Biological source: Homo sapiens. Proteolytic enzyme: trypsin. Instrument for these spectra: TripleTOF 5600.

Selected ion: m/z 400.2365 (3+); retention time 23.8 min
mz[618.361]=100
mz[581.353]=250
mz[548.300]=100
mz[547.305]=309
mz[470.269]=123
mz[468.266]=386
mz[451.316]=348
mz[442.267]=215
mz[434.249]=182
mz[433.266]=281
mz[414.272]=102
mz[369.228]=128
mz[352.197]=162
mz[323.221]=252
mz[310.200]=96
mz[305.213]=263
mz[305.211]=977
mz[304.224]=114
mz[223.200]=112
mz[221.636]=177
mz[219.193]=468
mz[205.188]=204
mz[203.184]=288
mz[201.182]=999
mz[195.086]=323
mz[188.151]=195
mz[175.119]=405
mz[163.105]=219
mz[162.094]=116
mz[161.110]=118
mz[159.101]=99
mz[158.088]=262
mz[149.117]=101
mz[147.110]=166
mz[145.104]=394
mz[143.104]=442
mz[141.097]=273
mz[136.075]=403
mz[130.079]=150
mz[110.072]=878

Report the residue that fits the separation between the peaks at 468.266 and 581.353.
gap=113.087; residue=leucine or isoleucine (L/I); residue mass=113.084

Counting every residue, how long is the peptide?
The peptide is 8 residues long.

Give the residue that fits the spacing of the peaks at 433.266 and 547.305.
The two peaks differ by 114.039; this matches asparagine (N), residue mass 114.043.

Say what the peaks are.
y1 +R 175.119, y4 +GHV 468.266, y5 +L 581.353, b1 +(+304.21)-Q 433.266, b2 +N 547.305, b3 +A 618.361, H immonium 110.072, intact tag 305.213

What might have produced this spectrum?
(+304.21)-QNALGHVR (confidence 0.99)

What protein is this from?
1-acyl-sn-glycerol-3-phosphate acyltransferase epsilon (AGPAT5, Q9NUQ2), residues 109 to 116.

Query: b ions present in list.
b1, b2 and b3.

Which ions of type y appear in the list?
y1, y4 and y5.